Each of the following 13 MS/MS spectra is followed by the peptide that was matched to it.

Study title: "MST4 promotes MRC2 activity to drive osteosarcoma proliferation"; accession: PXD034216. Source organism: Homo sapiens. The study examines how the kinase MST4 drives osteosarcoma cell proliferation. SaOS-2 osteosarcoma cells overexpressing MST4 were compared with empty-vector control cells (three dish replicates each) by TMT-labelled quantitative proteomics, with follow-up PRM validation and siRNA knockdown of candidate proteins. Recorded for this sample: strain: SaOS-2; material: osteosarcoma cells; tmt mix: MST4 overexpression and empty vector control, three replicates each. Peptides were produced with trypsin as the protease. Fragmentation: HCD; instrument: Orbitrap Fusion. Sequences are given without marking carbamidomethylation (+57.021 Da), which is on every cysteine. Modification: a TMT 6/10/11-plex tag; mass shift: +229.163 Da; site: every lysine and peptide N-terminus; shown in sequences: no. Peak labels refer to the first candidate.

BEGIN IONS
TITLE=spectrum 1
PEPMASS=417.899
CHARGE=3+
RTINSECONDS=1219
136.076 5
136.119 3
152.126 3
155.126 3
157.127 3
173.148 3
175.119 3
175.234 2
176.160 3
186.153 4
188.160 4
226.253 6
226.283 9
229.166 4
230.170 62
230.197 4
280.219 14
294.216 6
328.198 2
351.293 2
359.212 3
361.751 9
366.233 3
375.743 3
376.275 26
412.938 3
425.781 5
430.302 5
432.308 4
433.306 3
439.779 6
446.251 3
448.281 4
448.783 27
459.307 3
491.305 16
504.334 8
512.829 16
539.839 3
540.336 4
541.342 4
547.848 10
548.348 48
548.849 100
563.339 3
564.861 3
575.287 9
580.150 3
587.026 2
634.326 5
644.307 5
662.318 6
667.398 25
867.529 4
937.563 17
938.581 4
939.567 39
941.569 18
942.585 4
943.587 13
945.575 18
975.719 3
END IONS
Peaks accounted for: [(376.28, "y1"), (491.31, "y2"), (359.21, "b1"), (575.29, "b3"), (662.32, "b4"), (644.31, "b4-18"), (634.33, "a4"), (230.17, "intact tag")]
Potential peptides:
#1 ESESVDK - probable, 90%
Calculated monoisotopic mass: 1250.6760 Da; Bond coverage: 5 of 6

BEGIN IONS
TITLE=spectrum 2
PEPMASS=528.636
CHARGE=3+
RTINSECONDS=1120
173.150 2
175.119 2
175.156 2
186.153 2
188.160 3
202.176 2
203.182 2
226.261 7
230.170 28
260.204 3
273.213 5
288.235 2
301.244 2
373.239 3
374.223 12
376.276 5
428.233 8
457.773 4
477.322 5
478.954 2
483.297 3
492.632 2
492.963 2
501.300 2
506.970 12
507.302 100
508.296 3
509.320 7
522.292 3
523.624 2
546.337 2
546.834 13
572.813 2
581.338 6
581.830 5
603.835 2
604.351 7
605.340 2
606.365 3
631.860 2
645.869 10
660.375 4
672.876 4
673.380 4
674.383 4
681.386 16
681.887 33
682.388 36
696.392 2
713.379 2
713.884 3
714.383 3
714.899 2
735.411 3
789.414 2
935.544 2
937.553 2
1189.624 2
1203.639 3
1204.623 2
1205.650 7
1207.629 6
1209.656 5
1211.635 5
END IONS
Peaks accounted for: [(376.28, "y1"), (477.32, "y2"), (606.37, "y3"), (735.41, "y4"), (546.83, "y5^2+"), (604.35, "y6^2+"), (428.23, "b2-64"), (507.30, "precursor-64^3+"), (230.17, "intact tag")]
Potential peptides:
#1 M(ox)DKEETK - probable, 90%
Calculated monoisotopic mass: 1582.8845 Da; Bond coverage: 6 of 6

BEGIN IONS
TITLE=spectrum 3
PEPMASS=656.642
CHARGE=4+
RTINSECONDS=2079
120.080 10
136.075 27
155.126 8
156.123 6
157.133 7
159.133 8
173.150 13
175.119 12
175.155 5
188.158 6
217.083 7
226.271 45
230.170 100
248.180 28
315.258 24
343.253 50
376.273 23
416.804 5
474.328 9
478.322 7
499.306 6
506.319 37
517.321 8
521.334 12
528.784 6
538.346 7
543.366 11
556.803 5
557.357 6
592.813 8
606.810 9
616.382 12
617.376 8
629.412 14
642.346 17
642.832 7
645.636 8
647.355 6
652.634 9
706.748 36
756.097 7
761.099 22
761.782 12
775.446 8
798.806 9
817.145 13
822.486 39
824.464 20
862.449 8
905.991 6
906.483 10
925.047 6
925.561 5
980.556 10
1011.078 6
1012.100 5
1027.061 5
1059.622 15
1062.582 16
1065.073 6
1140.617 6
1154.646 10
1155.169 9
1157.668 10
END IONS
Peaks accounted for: [(376.27, "y1"), (416.80, "y3^2+"), (538.35, "y5^2+"), (521.33, "y7^3+"), (925.05, "y10^2+"), (1011.08, "y12^2+"), (1059.62, "y13^2+"), (706.75, "y13^3+"), (761.10, "y14^3+"), (343.25, "b1"), (506.32, "b2"), (775.45, "b5"), (1062.58, "b8"), (315.26, "a1"), (478.32, "a2"), (136.08, "immonium Y"), (230.17, "intact tag")]
Potential peptides:
#1 IYPTATGEKEENVKK - confident, 99%
Calculated monoisotopic mass: 2622.5404 Da; Bond coverage: 8 of 14

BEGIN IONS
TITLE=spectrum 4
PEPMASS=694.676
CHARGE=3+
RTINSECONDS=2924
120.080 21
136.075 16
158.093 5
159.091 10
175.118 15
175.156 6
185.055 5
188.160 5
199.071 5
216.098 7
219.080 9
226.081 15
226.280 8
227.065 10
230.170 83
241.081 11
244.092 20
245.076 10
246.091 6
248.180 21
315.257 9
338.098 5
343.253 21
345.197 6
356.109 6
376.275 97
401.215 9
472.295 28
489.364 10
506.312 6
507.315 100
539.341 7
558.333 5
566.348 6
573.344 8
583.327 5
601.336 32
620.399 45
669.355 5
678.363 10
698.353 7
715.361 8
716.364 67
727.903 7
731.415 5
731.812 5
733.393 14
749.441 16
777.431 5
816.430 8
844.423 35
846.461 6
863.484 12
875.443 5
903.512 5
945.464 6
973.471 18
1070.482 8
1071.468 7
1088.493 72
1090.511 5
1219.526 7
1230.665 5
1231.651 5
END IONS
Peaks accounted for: [(376.28, "y1"), (507.32, "y2"), (620.40, "y3"), (749.44, "y4"), (863.48, "y5"), (343.25, "b1"), (472.30, "b2"), (601.34, "b3"), (716.36, "b4"), (844.42, "b5"), (973.47, "b6"), (1088.49, "b7"), (1219.53, "b8"), (846.46, "y5-17"), (583.33, "b3-18"), (698.35, "b4-18"), (1070.48, "b7-18"), (1071.47, "b7-17"), (315.26, "a1"), (573.34, "a3"), (816.43, "a5"), (945.46, "a6"), (216.10, "internal DQ-28"), (227.07, "internal ED-18"), (244.09, "internal DQ"), (245.08, "internal ED"), (246.09, "internal MN"), (230.17, "intact tag")]
Potential peptides:
#1 LEEDQEDMNELMK - confident, 99%
Calculated monoisotopic mass: 2081.0063 Da; Bond coverage: 12 of 12

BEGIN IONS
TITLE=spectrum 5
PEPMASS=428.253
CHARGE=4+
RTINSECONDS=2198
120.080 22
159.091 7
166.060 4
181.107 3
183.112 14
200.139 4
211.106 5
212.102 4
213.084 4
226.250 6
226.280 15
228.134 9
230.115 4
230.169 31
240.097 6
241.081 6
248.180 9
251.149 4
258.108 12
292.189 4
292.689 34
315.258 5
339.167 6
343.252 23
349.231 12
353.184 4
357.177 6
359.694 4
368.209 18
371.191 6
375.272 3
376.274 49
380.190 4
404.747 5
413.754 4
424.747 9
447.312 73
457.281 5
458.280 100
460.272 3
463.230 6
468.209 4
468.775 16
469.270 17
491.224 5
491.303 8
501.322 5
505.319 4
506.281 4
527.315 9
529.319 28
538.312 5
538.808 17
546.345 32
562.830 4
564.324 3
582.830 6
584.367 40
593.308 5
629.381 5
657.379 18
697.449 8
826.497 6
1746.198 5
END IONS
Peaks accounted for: [(376.27, "y1"), (447.31, "y2"), (584.37, "y3"), (292.69, "y3^2+"), (697.45, "y4"), (349.23, "y4^2+"), (826.50, "y5"), (413.75, "y5^2+"), (527.32, "y7^2+"), (343.25, "b1"), (458.28, "b2"), (529.32, "b3"), (657.38, "b4"), (404.75, "y5-18^2+"), (468.78, "y6-18^2+"), (469.27, "y6-17^2+"), (582.83, "y8-17^2+"), (315.26, "a1"), (501.32, "a3"), (629.38, "a4"), (200.14, "internal QV-28"), (228.13, "internal QV"), (230.12, "internal QE-28"), (240.10, "internal QE-18"), (251.15, "internal LH"), (258.11, "internal QE"), (339.17, "internal VQE-18"), (353.18, "internal QEL-18"), (357.18, "internal VQE"), (371.19, "internal QEL"), (380.19, "internal ELH"), (230.17, "intact tag")]
Potential peptides:
#1 LDAQVQELHAK - confident, 99%
Calculated monoisotopic mass: 1708.9878 Da; Bond coverage: 9 of 10

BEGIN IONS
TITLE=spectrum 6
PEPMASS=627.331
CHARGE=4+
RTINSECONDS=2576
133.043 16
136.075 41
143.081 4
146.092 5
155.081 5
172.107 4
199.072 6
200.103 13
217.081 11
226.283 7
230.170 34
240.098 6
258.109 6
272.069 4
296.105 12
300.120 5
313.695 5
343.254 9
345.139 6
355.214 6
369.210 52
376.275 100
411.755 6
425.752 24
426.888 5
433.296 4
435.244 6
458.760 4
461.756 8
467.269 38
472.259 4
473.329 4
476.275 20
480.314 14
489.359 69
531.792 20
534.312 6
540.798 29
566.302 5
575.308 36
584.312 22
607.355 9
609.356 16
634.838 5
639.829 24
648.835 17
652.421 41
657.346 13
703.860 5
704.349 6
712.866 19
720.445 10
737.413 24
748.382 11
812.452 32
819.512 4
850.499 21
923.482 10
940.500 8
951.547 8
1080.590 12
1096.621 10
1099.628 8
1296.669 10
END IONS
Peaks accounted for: [(376.28, "y1"), (489.36, "y2"), (652.42, "y3"), (812.45, "y4"), (343.25, "b1"), (480.31, "b2"), (609.36, "b3"), (737.41, "b4"), (369.21, "b4^2+"), (850.50, "b5"), (425.75, "b5^2+"), (951.55, "b6"), (476.28, "b6^2+"), (1080.59, "b7"), (540.80, "b7^2+"), (584.31, "b8^2+"), (1296.67, "b9"), (648.84, "b9^2+"), (712.87, "b10^2+"), (748.38, "b11^2+"), (923.48, "y5-17"), (467.27, "b6-18^2+"), (531.79, "b7-18^2+"), (575.31, "b8-18^2+"), (639.83, "b9-18^2+"), (703.86, "b10-18^2+"), (704.35, "b10-17^2+"), (143.08, "internal AA"), (172.11, "internal QA-28"), (199.07, "internal ES-18"), (200.10, "internal QA"), (217.08, "internal ES"), (240.10, "internal EQ-18"), (258.11, "internal EQ"), (345.14, "internal SEQ"), (133.04, "immonium C(cam)"), (136.08, "immonium Y"), (230.17, "intact tag")]
Potential peptides:
#1 LHEQLTESEQAAQCYIK - confident, 99%
Calculated monoisotopic mass: 2505.2939 Da; Bond coverage: 15 of 16

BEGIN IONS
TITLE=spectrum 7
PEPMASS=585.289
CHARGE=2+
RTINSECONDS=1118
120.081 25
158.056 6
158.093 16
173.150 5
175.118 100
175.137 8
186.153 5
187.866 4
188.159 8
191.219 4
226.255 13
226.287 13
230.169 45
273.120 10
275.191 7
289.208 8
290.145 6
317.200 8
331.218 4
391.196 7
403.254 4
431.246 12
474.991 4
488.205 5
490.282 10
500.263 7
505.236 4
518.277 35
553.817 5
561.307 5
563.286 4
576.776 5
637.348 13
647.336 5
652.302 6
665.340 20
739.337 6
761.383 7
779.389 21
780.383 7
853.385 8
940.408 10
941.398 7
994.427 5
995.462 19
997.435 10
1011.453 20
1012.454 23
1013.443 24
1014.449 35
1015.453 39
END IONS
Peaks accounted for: [(175.12, "y1"), (290.15, "y2"), (391.20, "y3"), (505.24, "y4"), (652.30, "y5"), (739.34, "y6"), (853.39, "y7"), (317.20, "b1"), (431.25, "b2"), (518.28, "b3"), (665.34, "b4"), (779.39, "b5"), (995.46, "b7"), (158.09, "y1-17"), (273.12, "y2-17"), (488.21, "y4-17"), (500.26, "b3-18"), (647.34, "b4-18"), (761.38, "b5-18"), (289.21, "a1"), (403.25, "a2"), (490.28, "a3"), (637.35, "a4"), (576.78, "precursor-17^2+"), (120.08, "immonium F"), (230.17, "intact tag")]
Potential peptides:
#1 SNSFNTDR - confident, 99%
Calculated monoisotopic mass: 1168.5676 Da; Bond coverage: 7 of 7

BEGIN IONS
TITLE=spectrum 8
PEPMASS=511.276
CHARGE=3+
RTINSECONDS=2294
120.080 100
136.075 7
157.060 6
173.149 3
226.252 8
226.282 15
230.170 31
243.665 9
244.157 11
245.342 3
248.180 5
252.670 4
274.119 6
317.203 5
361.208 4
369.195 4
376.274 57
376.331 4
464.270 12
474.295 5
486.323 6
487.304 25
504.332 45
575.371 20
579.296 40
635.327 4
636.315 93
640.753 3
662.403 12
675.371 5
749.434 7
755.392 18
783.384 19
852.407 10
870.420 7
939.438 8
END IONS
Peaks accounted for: [(376.27, "y1"), (504.33, "y2"), (252.67, "y2^2+"), (575.37, "y3"), (662.40, "y4"), (749.43, "y5"), (317.20, "b1"), (464.27, "b2"), (579.30, "b3"), (636.32, "b4"), (783.38, "b5"), (870.42, "b6"), (486.32, "y2-18"), (487.30, "y2-17"), (244.16, "y2-17^2+"), (852.41, "b6-18"), (939.44, "b7-18"), (755.39, "a5"), (120.08, "immonium F"), (230.17, "intact tag")]
Potential peptides:
#1 SFDGFSSAQK - confident, 99%
Calculated monoisotopic mass: 1530.8084 Da; Bond coverage: 9 of 9

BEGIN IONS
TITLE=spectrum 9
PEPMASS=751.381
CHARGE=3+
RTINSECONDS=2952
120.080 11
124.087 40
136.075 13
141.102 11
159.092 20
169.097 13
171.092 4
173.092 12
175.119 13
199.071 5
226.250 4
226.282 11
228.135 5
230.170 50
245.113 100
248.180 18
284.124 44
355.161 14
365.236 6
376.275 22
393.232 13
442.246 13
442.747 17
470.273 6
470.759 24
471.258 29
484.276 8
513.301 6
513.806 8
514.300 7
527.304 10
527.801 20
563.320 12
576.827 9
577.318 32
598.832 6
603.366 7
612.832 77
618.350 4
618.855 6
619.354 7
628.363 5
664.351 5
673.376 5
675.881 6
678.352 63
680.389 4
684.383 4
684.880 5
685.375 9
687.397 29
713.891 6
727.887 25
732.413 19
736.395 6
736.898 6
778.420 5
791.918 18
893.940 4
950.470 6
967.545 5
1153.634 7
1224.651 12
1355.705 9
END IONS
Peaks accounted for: [(245.11, "y2"), (967.55, "b4"), (484.28, "b4^2+"), (1153.63, "b5"), (577.32, "b5^2+"), (1224.65, "b6"), (612.83, "b6^2+"), (1355.71, "b7"), (678.35, "b7^2+"), (727.89, "b8^2+"), (791.92, "b9^2+"), (284.12, "internal PAD"), (355.16, "internal APAD"), (136.08, "immonium Y"), (159.09, "immonium W"), (230.17, "intact tag")]
Potential peptides:
#1 KGCYWAMVQAPADAPE - probable, 90%
Calculated monoisotopic mass: 2251.1171 Da; Bond coverage: 7 of 15

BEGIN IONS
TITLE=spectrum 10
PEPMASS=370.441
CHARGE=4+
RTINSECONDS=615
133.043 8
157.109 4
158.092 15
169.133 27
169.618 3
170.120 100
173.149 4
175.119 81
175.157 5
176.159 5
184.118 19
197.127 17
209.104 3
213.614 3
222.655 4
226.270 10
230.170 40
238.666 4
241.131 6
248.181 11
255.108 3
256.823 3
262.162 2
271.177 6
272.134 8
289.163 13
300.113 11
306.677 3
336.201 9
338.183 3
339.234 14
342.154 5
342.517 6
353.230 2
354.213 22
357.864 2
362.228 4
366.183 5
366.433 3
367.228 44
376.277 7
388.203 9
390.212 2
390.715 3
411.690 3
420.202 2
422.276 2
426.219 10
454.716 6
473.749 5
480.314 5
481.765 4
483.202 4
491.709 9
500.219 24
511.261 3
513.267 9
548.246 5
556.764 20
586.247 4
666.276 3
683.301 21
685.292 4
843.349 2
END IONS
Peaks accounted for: [(175.12, "y1"), (289.16, "y2"), (426.22, "y3"), (213.61, "y3^2+"), (586.25, "y4"), (683.30, "y5"), (342.15, "y5^2+"), (420.20, "y6^2+"), (500.22, "y7^2+"), (556.76, "y8^2+"), (367.23, "b1"), (184.12, "b1^2+"), (480.31, "b2"), (157.11, "y1-18"), (158.09, "y1-17"), (272.13, "y2-17"), (666.28, "y5-17"), (411.69, "y6-17^2+"), (491.71, "y7-17^2+"), (548.25, "y8-17^2+"), (390.21, "b4-17^2+"), (339.23, "a1"), (366.18, "precursor-17^4+"), (133.04, "immonium C(cam)"), (230.17, "intact tag"), (366.43, "precursor-17^4+ isotope")]
Potential peptides:
#1 HLCRPCHNR - confident, 99%
Calculated monoisotopic mass: 1477.7346 Da; Bond coverage: 8 of 8

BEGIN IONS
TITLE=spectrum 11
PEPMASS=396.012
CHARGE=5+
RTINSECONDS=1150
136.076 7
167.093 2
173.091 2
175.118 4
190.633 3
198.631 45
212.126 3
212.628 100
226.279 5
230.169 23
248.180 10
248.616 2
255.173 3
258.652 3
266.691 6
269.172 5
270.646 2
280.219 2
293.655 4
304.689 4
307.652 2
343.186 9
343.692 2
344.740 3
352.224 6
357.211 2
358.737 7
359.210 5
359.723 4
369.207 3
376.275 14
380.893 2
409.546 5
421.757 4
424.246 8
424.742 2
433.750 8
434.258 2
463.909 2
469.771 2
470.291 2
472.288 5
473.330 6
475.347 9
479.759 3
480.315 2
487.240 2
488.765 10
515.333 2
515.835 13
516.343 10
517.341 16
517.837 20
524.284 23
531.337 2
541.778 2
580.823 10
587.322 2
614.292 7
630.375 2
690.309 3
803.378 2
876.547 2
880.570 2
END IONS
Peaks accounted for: [(175.12, "y1"), (266.69, "y2^2+"), (352.22, "y4^2+"), (433.75, "y5^2+"), (463.91, "y9^3+"), (359.21, "b1"), (472.29, "b2"), (587.32, "b3"), (487.24, "b6^2+"), (136.08, "immonium Y"), (230.17, "intact tag")]
Potential peptides:
#1 ELDDRDHYGNKR - probable, 90%
Calculated monoisotopic mass: 1975.0277 Da; Bond coverage: 8 of 11

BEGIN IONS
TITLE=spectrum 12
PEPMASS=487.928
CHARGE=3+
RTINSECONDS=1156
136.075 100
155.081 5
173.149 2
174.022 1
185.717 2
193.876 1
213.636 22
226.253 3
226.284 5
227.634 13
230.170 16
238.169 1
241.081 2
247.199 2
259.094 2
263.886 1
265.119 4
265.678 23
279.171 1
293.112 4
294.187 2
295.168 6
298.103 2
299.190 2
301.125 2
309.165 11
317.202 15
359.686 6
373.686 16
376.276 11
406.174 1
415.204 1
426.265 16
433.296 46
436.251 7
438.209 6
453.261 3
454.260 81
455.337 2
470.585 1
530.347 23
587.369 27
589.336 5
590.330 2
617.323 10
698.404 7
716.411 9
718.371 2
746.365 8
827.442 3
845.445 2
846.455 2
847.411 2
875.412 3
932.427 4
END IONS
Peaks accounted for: [(376.28, "y1"), (433.30, "y2"), (530.35, "y3"), (265.68, "y3^2+"), (587.37, "y4"), (294.19, "y4^2+"), (716.41, "y5"), (317.20, "b1"), (454.26, "b2"), (227.63, "b2^2+"), (617.32, "b3"), (309.17, "b3^2+"), (746.37, "b4"), (373.69, "b4^2+"), (875.41, "b5"), (438.21, "b5^2+"), (932.43, "b6"), (698.40, "y5-18"), (827.44, "y6-18"), (436.25, "b2-18"), (426.27, "a2"), (718.37, "a4"), (847.41, "a5"), (155.08, "internal GP"), (241.08, "internal EE-18"), (259.09, "internal EE"), (265.12, "internal YE-28"), (293.11, "internal YE"), (136.08, "immonium Y"), (230.17, "intact tag")]
Potential peptides:
#1 SHYEEGPGK - confident, 99%
Calculated monoisotopic mass: 1460.7665 Da; Bond coverage: 8 of 8

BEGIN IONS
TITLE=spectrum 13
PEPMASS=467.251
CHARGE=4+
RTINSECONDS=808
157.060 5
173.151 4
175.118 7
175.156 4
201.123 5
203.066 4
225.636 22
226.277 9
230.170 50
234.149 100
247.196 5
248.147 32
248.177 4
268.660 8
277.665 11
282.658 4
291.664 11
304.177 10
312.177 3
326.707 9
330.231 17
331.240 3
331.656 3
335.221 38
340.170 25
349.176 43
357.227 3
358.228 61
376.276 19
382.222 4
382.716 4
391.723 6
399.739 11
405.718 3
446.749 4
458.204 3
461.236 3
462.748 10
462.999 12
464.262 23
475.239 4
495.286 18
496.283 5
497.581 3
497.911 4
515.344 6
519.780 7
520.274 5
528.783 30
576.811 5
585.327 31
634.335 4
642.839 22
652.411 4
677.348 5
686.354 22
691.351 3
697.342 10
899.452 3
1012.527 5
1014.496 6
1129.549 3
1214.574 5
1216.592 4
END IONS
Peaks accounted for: [(376.28, "y1"), (335.22, "y3^2+"), (399.74, "y4^2+"), (464.26, "y5^2+"), (528.78, "y6^2+"), (585.33, "y7^2+"), (642.84, "y8^2+"), (686.35, "y9^2+"), (358.23, "b1"), (495.29, "b2"), (248.15, "b2^2+"), (291.66, "b3^2+"), (697.34, "b4"), (349.18, "b4^2+"), (405.72, "b5^2+"), (497.58, "b10^3+"), (515.34, "y2-17"), (652.41, "y3-17"), (326.71, "y3-17^2+"), (519.78, "y6-18^2+"), (520.27, "y6-17^2+"), (576.81, "y7-17^2+"), (677.35, "y9-18^2+"), (282.66, "b3-18^2+"), (340.17, "b4-18^2+"), (461.24, "b6-18^2+"), (330.23, "a1"), (462.75, "precursor-18^4+"), (463.00, "precursor-17^4+"), (203.07, "internal SD"), (230.17, "intact tag"), (497.91, "b10^3+ isotope")]
Potential peptides:
#1 QHSDLEEEHRK - confident, 99%
Calculated monoisotopic mass: 1864.9797 Da; Bond coverage: 9 of 10